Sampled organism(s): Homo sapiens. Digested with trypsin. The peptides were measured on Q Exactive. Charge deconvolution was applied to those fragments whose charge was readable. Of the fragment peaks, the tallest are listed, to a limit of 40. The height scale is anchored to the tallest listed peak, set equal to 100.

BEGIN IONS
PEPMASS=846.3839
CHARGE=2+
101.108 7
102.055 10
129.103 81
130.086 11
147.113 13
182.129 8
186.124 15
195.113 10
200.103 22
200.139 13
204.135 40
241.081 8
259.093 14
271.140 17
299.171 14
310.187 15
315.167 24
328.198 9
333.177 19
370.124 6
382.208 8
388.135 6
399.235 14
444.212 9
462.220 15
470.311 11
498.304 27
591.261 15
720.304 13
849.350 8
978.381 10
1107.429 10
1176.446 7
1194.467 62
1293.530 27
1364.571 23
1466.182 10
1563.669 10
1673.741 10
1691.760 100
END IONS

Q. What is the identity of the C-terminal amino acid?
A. K (lysine).

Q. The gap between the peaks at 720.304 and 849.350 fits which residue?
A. Taking the difference yields 129.046, in agreement with glutamate (E), residue mass 129.043.

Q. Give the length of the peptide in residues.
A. The peptide is 15 residues long.

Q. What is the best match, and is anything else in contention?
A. KAQAVSEEEEEEEGK
Match probability: 99%
Not ruled out: none in contention

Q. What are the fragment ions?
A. {"y1": 147.11, "y2": 204.14, "y3": 333.18, "y4": 462.22, "y5": 591.26, "y6": 720.30, "y7": 849.35, "y8": 978.38, "y9": 1107.43, "y10": 1194.47, "y11": 1293.53, "y12": 1364.57, "y14": 1563.67, "b2": 200.14, "b3": 328.20, "b4": 399.24, "b5": 498.30, "y1-H2O": 129.10, "y1-NH3": 130.09, "y2-H2O": 186.12, "y3-H2O": 315.17, "y4-H2O": 444.21, "y10-H2O": 1176.45, "b2-H2O": 182.13, "b3-H2O": 310.19, "b4-NH3": 382.21, "a1": 101.11, "a5": 470.31, "p": 1691.76, "internal AQ": 200.10, "internal EE-H2O": 241.08, "internal EE": 259.09, "internal AQA": 271.14, "internal QAV": 299.17, "internal EEE-H2O": 370.12, "internal EEE": 388.14, "imm(E)": 102.06}

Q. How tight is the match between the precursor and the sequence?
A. Calculation gives m/z 846.3840, hence an error of -0.1 ppm.

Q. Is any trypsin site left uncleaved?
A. 1 found, after K1.